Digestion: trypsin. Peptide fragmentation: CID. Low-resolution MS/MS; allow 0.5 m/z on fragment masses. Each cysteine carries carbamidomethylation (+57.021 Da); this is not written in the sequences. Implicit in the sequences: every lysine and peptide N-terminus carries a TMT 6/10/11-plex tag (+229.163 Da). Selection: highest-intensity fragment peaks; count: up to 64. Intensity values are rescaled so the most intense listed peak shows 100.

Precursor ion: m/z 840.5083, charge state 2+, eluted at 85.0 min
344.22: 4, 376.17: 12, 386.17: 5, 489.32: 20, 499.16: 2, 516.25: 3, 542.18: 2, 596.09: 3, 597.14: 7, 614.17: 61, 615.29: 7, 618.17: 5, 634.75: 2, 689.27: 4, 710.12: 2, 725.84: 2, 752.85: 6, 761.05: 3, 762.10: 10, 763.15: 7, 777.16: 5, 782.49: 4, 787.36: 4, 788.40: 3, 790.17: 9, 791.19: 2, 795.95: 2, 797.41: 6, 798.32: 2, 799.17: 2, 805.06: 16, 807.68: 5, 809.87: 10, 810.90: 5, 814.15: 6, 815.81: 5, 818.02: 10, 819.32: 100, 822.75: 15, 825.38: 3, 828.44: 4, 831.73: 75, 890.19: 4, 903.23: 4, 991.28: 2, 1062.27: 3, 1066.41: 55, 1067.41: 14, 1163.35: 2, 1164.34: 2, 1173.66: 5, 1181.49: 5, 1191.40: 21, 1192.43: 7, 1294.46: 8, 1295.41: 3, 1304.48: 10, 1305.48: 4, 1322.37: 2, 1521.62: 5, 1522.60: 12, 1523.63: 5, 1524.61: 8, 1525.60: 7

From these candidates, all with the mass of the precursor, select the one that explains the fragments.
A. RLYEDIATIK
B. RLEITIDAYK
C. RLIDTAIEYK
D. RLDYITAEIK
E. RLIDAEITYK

Answer D: RLDYITAEIK.

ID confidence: 99%
Marked peaks: 614.17 is b3, 1066.41 is y7, 1191.40 is b8, 489.32 is y2, 1067.41 is y7+i, 376.17 is y1, 1304.48 is b9, 790.17 is y5, 1294.46 is y9, 615.29 is b3+i, 597.14 is b3-NH3, 1192.43 is b8+i, 1181.49 is y8, 386.17 is b1, 618.17 is y3, 777.16 is b4, 890.19 is b5, 903.23 is y6, 689.27 is y4, 1305.48 is b9+i, 1295.41 is y9+i, 1062.27 is b7, 499.16 is b2, 791.19 is y5+i, 991.28 is b6